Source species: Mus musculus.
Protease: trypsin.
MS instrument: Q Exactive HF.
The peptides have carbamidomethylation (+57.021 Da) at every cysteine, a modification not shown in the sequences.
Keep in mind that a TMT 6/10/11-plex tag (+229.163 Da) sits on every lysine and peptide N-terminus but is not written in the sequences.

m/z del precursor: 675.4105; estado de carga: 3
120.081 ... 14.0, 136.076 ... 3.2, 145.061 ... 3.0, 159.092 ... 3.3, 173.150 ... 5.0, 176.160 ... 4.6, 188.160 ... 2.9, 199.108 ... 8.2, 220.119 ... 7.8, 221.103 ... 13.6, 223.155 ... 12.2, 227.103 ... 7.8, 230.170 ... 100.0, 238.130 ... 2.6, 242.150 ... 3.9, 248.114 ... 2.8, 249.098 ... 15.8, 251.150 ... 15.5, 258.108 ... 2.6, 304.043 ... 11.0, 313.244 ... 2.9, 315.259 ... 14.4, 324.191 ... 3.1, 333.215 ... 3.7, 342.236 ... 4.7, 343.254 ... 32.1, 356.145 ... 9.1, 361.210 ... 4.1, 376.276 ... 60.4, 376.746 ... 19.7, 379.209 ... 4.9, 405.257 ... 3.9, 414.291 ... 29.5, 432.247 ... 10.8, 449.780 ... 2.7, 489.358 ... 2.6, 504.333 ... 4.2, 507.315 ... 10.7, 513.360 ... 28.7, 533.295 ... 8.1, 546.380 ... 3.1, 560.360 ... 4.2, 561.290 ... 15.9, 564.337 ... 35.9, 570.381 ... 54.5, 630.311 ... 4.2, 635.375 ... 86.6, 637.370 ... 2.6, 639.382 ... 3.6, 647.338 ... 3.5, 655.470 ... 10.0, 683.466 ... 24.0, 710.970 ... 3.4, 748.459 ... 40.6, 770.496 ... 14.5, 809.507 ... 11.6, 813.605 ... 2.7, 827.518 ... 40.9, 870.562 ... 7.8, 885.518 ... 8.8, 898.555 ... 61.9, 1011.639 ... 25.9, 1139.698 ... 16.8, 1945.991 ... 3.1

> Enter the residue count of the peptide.
A total of 16 residues.

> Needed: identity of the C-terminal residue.
The residue is lysine (K).

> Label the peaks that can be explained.
376.28 → y1
507.32 → y2
564.34 → y3
635.38 → y4
748.46 → y5
885.52 → y6
343.25 → b1
414.29 → b2
513.36 → b3
570.38 → b4
683.47 → b5
770.50 → b6
827.52 → b7
898.56 → b8
1011.64 → b9
1139.70 → b10
809.51 → b7-H2O
315.26 → a1
655.47 → a5
870.56 → a8
145.06 → internal SG
223.16 → internal HL-CO
242.15 → internal IQ
251.15 → internal HL
379.21 → internal IQH
230.17 → intact tag

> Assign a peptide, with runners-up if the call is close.
IAVGISGAIQHLAGMK (high, 99%)

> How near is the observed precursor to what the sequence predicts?
That is an error of +3.9 ppm, since the calculated m/z is 675.4079.

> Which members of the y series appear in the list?
y1, y2, y3, y4, y5 and y6.

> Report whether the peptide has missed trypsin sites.
No site was missed.

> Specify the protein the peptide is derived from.
Electron transfer flavoprotein subunit alpha, mitochondrial (Etfa, Q99LC5), residues 276 to 291.